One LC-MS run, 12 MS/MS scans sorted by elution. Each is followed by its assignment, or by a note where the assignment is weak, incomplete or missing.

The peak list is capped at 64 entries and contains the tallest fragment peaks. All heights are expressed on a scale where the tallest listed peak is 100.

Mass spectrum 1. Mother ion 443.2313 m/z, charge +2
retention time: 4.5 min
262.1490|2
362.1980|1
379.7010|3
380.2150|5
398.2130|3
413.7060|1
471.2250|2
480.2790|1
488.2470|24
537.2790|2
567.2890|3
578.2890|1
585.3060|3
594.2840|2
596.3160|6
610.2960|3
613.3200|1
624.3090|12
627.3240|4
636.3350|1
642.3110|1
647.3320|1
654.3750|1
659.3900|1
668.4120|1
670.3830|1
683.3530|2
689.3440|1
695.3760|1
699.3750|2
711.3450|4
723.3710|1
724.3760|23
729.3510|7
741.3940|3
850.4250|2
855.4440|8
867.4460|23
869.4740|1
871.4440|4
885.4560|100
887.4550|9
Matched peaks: y2+ 262.1490 | y4+ 488.2470 | y6+ 741.3940 | b4+ 398.2130 | b6+ 624.3090 | b7+ 711.3450 | y4-NH3+ 471.2250 | y5-NH3+ 627.3240 | y6-NH3+ 724.3760 | y6-H2O++ 362.1980 | a6+ 596.3160 | parent+ 885.4560 | internal PRPES 567.2890
Best candidate: GSPRPESR [probable, 95%]
Explained intensity: 67%
Organism: Mus musculus

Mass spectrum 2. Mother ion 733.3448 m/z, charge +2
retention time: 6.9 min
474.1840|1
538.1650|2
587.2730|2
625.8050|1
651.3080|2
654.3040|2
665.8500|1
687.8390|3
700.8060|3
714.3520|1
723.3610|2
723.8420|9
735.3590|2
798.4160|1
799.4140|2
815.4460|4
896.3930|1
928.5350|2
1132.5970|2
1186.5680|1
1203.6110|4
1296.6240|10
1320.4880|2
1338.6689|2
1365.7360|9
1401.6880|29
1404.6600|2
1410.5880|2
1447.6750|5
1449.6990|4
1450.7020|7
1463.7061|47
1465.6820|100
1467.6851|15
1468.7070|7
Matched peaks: y7+ 815.4460 | y8+ 928.5350 | y10+ 1132.5970 | y11+ 1203.6110 | b5+ 538.1650 | y7-NH3+ 798.4160 | y12-NH3++ 651.3080
Best candidate: M[Oxidation]DAGM[Oxidation]IGNQVNRK [probable, 90%]
Explained intensity: 6%
Organism: Mus musculus

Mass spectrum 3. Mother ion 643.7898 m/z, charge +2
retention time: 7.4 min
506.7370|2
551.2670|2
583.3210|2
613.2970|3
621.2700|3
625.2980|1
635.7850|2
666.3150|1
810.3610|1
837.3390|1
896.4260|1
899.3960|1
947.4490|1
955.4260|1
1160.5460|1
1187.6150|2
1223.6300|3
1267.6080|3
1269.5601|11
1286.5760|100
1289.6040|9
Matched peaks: y5+ 666.3150 | b5+ 621.2700 | b7+ 837.3390 | parent+ 1286.5760
Best candidate: RYGEDSEQFR [uncertain, 60%]

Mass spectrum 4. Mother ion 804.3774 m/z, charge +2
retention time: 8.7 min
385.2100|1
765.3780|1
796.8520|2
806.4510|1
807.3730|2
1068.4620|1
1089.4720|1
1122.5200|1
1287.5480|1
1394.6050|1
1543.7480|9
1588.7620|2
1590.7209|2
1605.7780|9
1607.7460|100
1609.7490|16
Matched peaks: y12+ 1394.6050 | b9+ 1089.4720 | b11-H2O+ 1287.5480 | parent+ 1607.7460
Best candidate: RGQM[Oxidation]PENPYSEVGK [uncertain, 60%]

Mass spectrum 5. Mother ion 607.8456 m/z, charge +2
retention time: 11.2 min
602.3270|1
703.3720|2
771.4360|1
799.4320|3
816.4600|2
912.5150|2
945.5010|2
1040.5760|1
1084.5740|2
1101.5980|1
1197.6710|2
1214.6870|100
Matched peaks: y5+ 602.3270 | y6+ 703.3720 | y7+ 816.4600 | y8+ 945.5010 | y9+ 1101.5980 | b7+ 799.4320 | b8+ 912.5150 | b9+ 1040.5760 | y9-NH3+ 1084.5740 | a7+ 771.4360 | parent+ 1214.6870
Best candidate: LRELTGELQR [probable, 90%]
Explained intensity: 99%
Organism: Mus musculus

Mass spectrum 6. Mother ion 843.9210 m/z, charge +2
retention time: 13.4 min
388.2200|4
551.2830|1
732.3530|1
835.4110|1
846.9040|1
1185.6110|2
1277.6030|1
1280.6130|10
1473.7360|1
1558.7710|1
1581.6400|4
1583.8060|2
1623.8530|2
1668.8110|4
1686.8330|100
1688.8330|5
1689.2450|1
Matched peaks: y4+ 388.2200 | y5+ 551.2830 | b7+ 732.3530 | parent-NH3++ 835.4110 | parent+ 1686.8330
Best candidate: KDTGTQTSGLFYPSGK [uncertain, 60%]

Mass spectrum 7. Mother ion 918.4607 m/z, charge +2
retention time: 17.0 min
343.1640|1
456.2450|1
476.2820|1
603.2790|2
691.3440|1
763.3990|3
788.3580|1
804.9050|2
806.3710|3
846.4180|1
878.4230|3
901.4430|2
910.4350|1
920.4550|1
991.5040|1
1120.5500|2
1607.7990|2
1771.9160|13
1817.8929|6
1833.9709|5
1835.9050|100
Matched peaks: y4+ 476.2820 | y7+ 763.3990 | y8+ 878.4230 | y9+ 991.5040 | y10+ 1120.5500 | y14+ 1607.7990 | b3+ 343.1640 | b4+ 456.2450 | b5+ 603.2790 | parent+ 1835.9050
Best candidate: LDNLM[Oxidation]LELDGTENKSK [probable, 90%]
Explained intensity: 76%
Organism: Mus musculus

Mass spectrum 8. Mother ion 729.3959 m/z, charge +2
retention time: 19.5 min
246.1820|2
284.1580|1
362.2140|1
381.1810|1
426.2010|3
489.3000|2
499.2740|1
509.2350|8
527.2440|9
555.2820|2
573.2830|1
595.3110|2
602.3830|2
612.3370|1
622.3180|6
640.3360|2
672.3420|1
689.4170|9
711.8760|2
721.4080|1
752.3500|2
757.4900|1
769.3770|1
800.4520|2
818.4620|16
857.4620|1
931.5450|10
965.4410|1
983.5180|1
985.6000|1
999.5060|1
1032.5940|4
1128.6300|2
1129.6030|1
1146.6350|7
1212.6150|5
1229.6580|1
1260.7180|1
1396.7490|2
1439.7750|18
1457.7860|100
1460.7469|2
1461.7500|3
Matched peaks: y2+ 246.1820 | y4+ 489.3000 | y5+ 602.3830 | y6+ 689.4170 | y7+ 818.4620 | y8+ 931.5450 | y9+ 1032.5940 | y10+ 1146.6350 | b4+ 426.2010 | b5+ 527.2440 | b6+ 640.3360 | b7+ 769.3770 | b11+ 1212.6150 | y7-H2O+ 800.4520 | y10-H2O+ 1128.6300 | y10-NH3+ 1129.6030 | b5-H2O+ 509.2350 | b6-H2O+ 622.3180 | b7-NH3+ 752.3500 | a3+ 284.1580 | a6+ 612.3370 | parent+ 1457.7860
Best candidate: [Gln->pyro-Glu]-QSINTIESLKDVK [secure, 99%]
Explained intensity: 80%
Organism: Mus musculus

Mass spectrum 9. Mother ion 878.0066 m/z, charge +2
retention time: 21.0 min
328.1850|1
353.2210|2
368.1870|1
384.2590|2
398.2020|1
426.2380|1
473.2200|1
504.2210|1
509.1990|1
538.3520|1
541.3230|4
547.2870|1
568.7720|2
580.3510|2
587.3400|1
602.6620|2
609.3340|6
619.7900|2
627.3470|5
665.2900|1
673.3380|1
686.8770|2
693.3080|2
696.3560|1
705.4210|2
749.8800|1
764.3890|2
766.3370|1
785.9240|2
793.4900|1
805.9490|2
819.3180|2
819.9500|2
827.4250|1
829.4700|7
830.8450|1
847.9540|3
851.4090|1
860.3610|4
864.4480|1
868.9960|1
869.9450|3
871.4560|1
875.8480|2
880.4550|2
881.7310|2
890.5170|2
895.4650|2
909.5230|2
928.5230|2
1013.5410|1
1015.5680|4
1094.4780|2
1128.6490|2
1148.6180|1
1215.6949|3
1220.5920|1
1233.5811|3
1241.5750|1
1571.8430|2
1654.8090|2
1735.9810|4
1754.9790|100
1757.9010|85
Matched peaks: y8+ 829.4700 | y9+ 928.5230 | y10+ 1015.5680 | y11+ 1128.6490 | y12+ 1215.6949 | y15++ 785.9240 | b6+ 627.3470 | b6-H2O+ 609.3340 | parent-H2O++ 868.9960
Best candidate: IANLQSISVPFGGARPK [probable, 90%]
Explained intensity: 11%
Organism: Mus musculus

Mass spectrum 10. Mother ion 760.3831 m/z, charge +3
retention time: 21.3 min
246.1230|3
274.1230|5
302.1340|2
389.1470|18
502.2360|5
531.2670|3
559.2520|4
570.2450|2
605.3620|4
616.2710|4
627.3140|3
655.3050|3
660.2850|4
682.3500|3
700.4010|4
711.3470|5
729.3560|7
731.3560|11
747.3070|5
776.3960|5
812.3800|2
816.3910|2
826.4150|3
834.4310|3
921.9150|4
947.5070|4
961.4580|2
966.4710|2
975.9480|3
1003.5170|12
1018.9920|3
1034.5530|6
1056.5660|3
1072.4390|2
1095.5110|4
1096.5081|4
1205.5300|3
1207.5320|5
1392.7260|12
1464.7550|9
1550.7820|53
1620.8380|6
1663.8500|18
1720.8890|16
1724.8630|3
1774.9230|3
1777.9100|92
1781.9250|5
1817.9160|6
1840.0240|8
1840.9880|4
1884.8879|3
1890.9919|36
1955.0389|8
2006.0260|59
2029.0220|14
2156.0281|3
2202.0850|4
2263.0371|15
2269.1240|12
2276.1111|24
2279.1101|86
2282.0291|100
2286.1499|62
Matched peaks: y5++ 302.1340 | y6+ 660.2850 | y13+ 1392.7260 | y15+ 1550.7820 | y16+ 1663.8500 | y17+ 1720.8890 | y18+ 1777.9100 | y19+ 1890.9919 | y20+ 2006.0260 | y20++ 1003.5170 | b2+ 274.1230 | b3+ 389.1470 | b4+ 502.2360 | b5+ 559.2520 | b6+ 616.2710 | b7+ 729.3560 | b8+ 816.3910 | b7-H2O+ 711.3470 | b10-H2O+ 966.4710 | a2+ 246.1230
Best candidate: SWDLGGISAPRPTPALGPGC[Carbamidomethyl]NR [probable, 90%]
Explained intensity: 44%
Organism: Mus musculus

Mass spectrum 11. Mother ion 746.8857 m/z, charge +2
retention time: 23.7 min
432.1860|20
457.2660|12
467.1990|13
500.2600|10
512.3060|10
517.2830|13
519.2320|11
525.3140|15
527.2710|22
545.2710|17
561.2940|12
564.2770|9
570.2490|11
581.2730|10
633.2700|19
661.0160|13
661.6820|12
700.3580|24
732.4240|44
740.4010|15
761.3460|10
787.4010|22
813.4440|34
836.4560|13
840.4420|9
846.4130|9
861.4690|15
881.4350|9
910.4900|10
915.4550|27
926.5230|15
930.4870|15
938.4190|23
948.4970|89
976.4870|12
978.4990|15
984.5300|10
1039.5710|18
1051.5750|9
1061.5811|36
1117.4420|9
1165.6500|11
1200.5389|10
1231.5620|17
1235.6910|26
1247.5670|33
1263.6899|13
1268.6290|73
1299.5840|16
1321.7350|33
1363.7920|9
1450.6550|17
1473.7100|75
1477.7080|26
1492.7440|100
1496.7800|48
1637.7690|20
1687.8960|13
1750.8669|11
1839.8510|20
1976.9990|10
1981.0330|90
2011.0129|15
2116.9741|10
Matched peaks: y8+ 732.4240 | y9+ 861.4690 | y10+ 948.4970 | y11+ 1061.5811 | b4+ 432.1860 | b5+ 545.2710 | b7+ 761.3460 | y10-H2O+ 930.4870
Best candidate: SSAWLSEGLTSLGGK [probable, 90%]
Explained intensity: 17%
Organism: Mus musculus

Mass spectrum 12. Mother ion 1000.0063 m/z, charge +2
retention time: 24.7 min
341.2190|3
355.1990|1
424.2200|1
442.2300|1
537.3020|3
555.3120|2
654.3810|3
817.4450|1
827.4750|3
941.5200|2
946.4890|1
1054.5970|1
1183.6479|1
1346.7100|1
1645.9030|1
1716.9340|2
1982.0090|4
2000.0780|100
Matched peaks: none
Best candidate: DELFGTVKDDLSLAGYQK [uncertain, 60%]
Another precursor seems to contribute: SPVASIVYELNPNFKPPK, 2+, precursor 1000.55. Ions: y3+ 341.2190 | b4+ 355.1990 | b5+ 442.2300 | b6+ 555.3120 | b7+ 654.3810 | b8+ 817.4450 | y7+ 827.4750 | y8+ 941.5200 | b9+ 946.4890 | y10+ 1183.6479 | y11+ 1346.7100 | y14+ 1645.9030 | y15+ 1716.9340

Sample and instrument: This sample is of Mus musculus origin. Experimental condition: extract: BONCAT-labelled protein enrichment (DBCO beads). Digestion protease: trypsin. MS/MS acquired on timsTOF Pro.